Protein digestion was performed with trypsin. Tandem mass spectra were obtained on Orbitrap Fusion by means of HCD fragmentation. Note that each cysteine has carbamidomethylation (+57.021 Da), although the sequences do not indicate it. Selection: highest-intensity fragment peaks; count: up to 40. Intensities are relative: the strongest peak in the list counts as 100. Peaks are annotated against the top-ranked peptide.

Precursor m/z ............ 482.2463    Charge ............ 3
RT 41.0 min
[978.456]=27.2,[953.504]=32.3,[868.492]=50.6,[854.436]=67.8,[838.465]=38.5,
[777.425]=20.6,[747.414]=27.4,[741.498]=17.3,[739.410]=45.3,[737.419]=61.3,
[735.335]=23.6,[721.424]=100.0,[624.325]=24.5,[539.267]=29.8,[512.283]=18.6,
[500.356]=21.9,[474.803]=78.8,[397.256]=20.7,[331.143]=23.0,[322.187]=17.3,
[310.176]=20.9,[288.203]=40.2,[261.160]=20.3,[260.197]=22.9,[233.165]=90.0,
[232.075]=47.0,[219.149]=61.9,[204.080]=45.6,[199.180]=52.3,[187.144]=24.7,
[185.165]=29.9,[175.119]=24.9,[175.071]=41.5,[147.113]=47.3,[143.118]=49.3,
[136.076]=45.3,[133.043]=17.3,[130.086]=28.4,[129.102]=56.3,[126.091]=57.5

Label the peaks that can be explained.
147.113 y1 +K | 260.197 y2 +I | 397.256 y3 +H | 512.283 y4 +D | 739.410 y7 +GGL | 854.436 y8 +D | 953.504 y9 +V | 261.160 b2 +FL | 129.102 y1-H2O | 130.086 y1-NH3 | 233.165 a2 | 331.143 int(CAV) | 133.043 immonium C(cam)

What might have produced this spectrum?
FLCAVDGGLDHIK, 99%

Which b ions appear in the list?
b2.